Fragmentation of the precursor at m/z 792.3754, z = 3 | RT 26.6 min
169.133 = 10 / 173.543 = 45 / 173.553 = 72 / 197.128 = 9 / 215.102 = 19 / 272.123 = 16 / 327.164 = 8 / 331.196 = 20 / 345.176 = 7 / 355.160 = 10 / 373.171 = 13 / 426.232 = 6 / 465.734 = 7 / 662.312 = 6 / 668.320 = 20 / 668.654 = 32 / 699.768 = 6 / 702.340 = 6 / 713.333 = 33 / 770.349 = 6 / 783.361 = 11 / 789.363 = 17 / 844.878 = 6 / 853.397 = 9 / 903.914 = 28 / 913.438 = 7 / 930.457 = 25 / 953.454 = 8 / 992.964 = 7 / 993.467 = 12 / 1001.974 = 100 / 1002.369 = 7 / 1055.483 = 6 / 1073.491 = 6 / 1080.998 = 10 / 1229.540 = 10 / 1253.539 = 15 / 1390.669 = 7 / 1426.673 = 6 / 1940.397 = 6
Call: VDGTPVTQGMETTQPSKQS[+27.9949]NNK (20%) / VDGTPVTQGMETTQPS[+27.9949]KQSNNK (20%)
Positional isomers that this scan does not fully resolve.
Neutral mass: 2374.104 Da
Assigned peaks (first sequence): y18 2+ at 1001.974, y16 2+ at 903.914, y8 at 930.457, b2 at 215.102, y14 2+ at 789.363, b3 at 272.123, b4 at 373.171, y18-NH3 2+ at 993.467, internal PV-CO at 169.133, b4-H2O at 355.160, internal PV at 197.128, y15 2+ at 853.397, y17 2+ at 953.454, internal TQP at 327.164, y8-NH3 at 913.438, y18-H2O 2+ at 992.964, y8 2+ at 465.734, a4 at 345.176, internal PVTQ at 426.232, y15-NH3 2+ at 844.878

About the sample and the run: The sample was taken from Mus musculus. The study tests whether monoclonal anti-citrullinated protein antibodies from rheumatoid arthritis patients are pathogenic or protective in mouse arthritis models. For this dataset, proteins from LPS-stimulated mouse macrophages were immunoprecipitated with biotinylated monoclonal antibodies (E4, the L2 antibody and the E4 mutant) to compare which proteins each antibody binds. Sample conditions: material: macrophage protein extract; treatment: LPS stimulation overnight; dose: 500 ng/ml LPS; extract: immunoprecipitation with biotinylated monoclonal antibody. Proteins were proteolysed with trypsin. Recorded with HCD fragmentation (instrument: Orbitrap Fusion Lumos).